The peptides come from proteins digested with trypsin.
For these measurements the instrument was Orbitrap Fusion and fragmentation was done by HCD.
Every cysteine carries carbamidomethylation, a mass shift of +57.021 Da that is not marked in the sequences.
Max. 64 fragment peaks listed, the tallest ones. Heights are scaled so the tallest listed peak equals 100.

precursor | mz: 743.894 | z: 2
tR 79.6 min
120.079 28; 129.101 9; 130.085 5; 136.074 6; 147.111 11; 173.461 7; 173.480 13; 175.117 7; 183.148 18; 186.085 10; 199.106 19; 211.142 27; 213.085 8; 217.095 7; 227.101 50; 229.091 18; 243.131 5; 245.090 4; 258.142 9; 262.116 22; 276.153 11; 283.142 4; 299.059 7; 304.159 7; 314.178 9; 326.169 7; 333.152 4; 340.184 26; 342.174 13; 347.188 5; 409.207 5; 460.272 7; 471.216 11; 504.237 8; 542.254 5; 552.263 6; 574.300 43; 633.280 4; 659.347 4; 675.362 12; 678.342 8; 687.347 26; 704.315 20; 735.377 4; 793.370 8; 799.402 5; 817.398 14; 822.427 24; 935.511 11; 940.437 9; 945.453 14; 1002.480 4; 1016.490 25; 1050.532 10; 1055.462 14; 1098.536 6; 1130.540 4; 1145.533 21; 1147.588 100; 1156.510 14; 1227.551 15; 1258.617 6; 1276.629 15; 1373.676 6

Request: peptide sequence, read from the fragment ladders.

Converting the precursor at m/z 743.894 (2+) to neutral mass gives 1485.773 Da.

From a start of water plus a proton (19.018), the y ions read from the C-terminal end:
y1 147.111: +128.093 = K
y2 276.153: +129.042 = E
y4 460.272: +184.119 = a gap consistent with A + L/I
y6 675.362: +215.090 = a gap consistent with N + T, or Q + S
y7 822.427: +147.065 = F
y8 935.511: +113.084 = L/I
y9 1050.532: +115.021 = D
y10 1147.588: +97.056 = P
y11 1276.629: +129.041 = E
y12 1373.676: +97.047 = P
MH+ exceeds the last y ion by 113.10, corresponding to L/I

The b ladder begins at 1.007 (a proton) and is read from the N-terminus:
b2 211.142: +210.135 = a gap consistent with L/I + P
b3 340.184: +129.042 = E
b5 552.263: +212.079 = a gap consistent with D + P
b? 1098.536: +546.273 = a gap of unknown composition
From: last b ion; to: whole peptide (MH+ - H2O); difference: 370.23 = a gap of unknown composition

From b 1098.536, y 460.272 and the neutral mass: 71.02 = A
From b 1098.536, y 276.153 and the neutral mass: 113.10 = L/I

Reading, N- to C-terminus: LPEPDLF[215.090 Da]ALEK (unresolved stretches are given as masses). Any L could be I.

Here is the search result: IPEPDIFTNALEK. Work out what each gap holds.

215.090: TN, 215.091 by calculation
The peptide's calculated mass is 1485.772 Da.

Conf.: 0.99
Peak assignments:
ion	m/z
y10	1147.588
int. PE	227.101
y10(2+)	574.300
imm. F	120.079
b2	211.142
y12(2+)	687.347
b3	340.184
y7	822.427
int. PE-28	199.106
a2	183.148
y11	1276.629
y6	675.362
y8	935.511
y1	147.111
y2	276.153
y9	1050.532
y2-18	258.142
y1-18	129.101
int. PD	213.085
y12-18(2+)	678.342
int. PDI	326.169
y4	460.272
y12	1373.676
b10	1098.536
y11-18	1258.617
b5	552.263
y1-17	130.085
int. LE	243.131
precursor-17(2+)	735.377
Another precursor seems to contribute: ANLENQIAEAEER/2 at m/z 743.86, with y1 175.117, b2 186.085, y2 304.159, y4 504.237, b5 542.254, y5 633.280, y6 704.315, y7 817.398, y8 945.453